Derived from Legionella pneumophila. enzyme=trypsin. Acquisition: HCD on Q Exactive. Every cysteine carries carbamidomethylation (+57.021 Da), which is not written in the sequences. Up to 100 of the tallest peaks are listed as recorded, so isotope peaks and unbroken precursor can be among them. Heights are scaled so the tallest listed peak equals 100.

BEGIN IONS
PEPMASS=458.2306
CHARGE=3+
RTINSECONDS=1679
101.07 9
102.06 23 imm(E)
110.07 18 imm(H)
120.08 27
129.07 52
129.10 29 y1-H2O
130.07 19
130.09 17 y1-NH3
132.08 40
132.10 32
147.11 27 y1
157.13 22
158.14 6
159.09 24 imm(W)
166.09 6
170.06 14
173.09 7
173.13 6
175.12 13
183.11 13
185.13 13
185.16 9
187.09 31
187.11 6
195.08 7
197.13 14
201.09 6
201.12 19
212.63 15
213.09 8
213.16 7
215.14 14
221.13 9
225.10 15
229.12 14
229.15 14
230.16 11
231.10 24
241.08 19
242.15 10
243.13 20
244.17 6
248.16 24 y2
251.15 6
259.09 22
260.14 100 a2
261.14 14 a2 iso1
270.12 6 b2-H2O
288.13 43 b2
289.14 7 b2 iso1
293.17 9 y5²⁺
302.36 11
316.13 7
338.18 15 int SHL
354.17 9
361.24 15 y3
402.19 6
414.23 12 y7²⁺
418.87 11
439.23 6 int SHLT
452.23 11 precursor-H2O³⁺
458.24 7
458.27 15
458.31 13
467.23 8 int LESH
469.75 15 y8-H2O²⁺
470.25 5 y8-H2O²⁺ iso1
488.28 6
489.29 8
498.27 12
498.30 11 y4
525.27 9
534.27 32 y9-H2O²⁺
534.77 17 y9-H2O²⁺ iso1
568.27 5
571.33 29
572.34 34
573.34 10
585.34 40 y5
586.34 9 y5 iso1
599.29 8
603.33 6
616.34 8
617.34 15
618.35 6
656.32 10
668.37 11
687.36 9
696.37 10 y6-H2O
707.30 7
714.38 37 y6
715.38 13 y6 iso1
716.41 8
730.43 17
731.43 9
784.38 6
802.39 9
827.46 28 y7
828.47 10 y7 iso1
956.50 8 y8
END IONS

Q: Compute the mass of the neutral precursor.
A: 1371.670 Da, found by subtracting 1.00728 from the m/z and multiplying the difference by 3.

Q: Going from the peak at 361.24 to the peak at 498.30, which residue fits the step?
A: Peak-to-peak difference 137.06; matches histidine (H), residue mass 137.06.

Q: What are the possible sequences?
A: TWEELESHLTK
P(correct): 0.99

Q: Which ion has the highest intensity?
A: m/z 260.14 is labelled a2, which refers to the first 2 residues (TW), charge 1+, minus CO.